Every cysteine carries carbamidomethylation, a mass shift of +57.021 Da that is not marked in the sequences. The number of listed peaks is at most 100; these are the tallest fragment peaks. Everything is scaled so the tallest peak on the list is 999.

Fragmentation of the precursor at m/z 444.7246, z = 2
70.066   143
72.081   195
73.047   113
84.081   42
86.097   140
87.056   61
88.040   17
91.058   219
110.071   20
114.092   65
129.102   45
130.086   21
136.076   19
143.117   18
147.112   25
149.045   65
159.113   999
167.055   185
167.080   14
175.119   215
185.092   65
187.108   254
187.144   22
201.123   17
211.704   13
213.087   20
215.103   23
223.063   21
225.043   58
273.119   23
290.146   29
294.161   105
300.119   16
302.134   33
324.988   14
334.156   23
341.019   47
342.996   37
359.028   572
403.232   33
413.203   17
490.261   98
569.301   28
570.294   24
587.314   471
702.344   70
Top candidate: SVDPSLDR
ID confidence: 99%
Other possibilities: nothing close
Molecular formula: C36H61N11O15
Bonds covered: 6 of 7
Observed mass: 887.435 Da
Labelled peaks:
70.07 → imm P
72.08 → imm V
86.10 → imm L/I
88.04 → imm D
159.11 → a2
167.08 → int. PS-18
175.12 → y1
185.09 → int. PS
187.11 → b2
201.12 → int. SL
213.09 → int. DP
215.10 → int. VD
273.12 → y2-17
290.15 → y2
294.16 → y5^2
300.12 → int. DPS
302.13 → b3
403.23 → y3
413.20 → int. DPSL
490.26 → y4
569.30 → y5-18
570.29 → y5-17
587.31 → y5
702.34 → y6

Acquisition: The sample: organism: human gut metagenome; material: feces. The proteins underwent trypsin digestion. Tandem mass spectra were obtained on Q Exactive HF.